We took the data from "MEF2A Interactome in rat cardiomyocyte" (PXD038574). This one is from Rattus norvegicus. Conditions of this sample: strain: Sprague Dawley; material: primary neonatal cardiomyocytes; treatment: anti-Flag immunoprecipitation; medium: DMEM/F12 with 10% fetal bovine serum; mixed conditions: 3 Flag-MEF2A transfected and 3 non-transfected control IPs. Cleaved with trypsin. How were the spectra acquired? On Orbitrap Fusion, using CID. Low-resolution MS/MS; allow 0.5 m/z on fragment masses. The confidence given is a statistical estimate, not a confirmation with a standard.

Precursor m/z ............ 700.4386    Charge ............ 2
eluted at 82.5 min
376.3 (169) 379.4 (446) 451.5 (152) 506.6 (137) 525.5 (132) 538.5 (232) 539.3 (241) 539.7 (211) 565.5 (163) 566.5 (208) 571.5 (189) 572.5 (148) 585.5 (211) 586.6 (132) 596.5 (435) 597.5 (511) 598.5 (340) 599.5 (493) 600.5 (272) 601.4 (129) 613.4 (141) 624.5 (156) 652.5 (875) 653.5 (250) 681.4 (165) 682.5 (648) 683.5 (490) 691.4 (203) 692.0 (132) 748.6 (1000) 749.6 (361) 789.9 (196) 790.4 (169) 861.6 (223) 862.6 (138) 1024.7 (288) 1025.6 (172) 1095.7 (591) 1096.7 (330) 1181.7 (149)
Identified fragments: 451.5 [y_1]; 538.5 [y_2]; 748.6 [y_4]; 861.6 [y_5]; 1024.7 [y_6]; 376.3 [b_1]; 539.3 [b_2]; 652.5 [b_3]; 624.5 [a_3]; 691.4 [parent-H2O++]; 653.5 [b_3 isotope]; 1025.6 [y_6 isotope]
Top hit: [iTRAQ8plex]-AYIPISK[iTRAQ8plex] (99%)
Monoisotopic mass: 1398.8696 Da; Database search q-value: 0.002; Protein: Transmembrane glycoprotein NMB (Gpnmb, Q6P7C7); Protein positions: 219-225